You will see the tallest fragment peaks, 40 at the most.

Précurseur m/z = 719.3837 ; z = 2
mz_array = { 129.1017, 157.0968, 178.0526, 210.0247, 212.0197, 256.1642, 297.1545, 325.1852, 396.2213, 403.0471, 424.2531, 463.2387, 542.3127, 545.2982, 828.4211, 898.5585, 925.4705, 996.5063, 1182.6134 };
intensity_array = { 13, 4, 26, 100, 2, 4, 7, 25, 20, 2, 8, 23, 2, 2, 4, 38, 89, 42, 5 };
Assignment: GVVSVAPPADELQR
Probability correct: 90%
Theoretical neutral mass: 1436.7623 Da; Bond coverage: 6 of 13; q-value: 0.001; Observed mass: 1436.753 Da
Assigned peaks: 925.4705 (y8); 996.5063 (y9); 325.1852 (b4-18); 463.2387 (y8(2+)); 129.1017 (a2); 424.2531 (b5-18); 1182.6134 (y11); 157.0968 (b2); 256.1642 (b3); 828.4211 (y7); 545.2982 (y4)

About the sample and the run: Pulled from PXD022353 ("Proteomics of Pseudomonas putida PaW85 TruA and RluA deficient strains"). Sample species: Pseudomonas putida KT2440. Cells grown in M9 glucose + casamino acids to mid-log (OD580 ~1.0); whole-cell proteome trypsin digested; label-free LC-MS/MS on Agilent 1200 nanoLC with LTQ Orbitrap XL; MaxQuant/Perseus quantification. Experimental condition: strain: PaW85 (KT2440 isogenic); material: whole cells; genotype: rluA deletion; medium: M9 glucose + casamino acids; time: mid-log phase. Proteolytic enzyme: trypsin. The peptides were measured on LTQ Orbitrap XL.